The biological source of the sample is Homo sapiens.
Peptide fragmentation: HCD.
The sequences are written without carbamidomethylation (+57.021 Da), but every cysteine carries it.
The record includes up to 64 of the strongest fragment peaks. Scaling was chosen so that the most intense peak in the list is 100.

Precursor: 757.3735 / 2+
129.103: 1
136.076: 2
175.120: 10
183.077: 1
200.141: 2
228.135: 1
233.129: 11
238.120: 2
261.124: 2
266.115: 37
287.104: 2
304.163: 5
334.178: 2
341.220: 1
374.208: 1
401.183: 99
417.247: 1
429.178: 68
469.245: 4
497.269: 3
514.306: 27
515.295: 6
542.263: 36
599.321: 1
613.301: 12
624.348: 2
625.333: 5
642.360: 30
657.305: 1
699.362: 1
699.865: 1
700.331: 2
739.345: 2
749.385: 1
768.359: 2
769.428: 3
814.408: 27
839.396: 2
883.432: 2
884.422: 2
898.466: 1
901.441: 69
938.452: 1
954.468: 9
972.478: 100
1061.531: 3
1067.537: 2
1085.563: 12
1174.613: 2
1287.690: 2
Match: (-17.03)-QGPYLASGDQPLER, 0.99
Modified residues: cyclisation to pyroglutamate on the N-terminus
Molecular formula: C66H100N18O23
Monoisotopic mass: 1512.7209 Da
Neutral mass: 1512.732 Da
Peaks accounted for: 136.076 = immonium Y, 175.120 = y1+, 233.129 = int PY-CO, 238.120 = a3+, 261.124 = int PY, 266.115 = b3+, 304.163 = y2+, 374.208 = int PYL, 401.183 = a4+, 417.247 = y3+, 429.178 = b4+, 497.269 = y4-NH3+, 542.263 = b5+, 613.301 = b6+, 624.348 = y5-H2O+, 625.333 = y5-NH3+, 642.360 = y5+, 700.331 = b7+, 739.345 = b8-H2O+, 814.408 = y7+, 883.432 = y8-H2O+, 884.422 = y8-NH3+, 901.441 = y8+, 954.468 = y9-H2O+, 972.478 = y9+, 1085.563 = y10+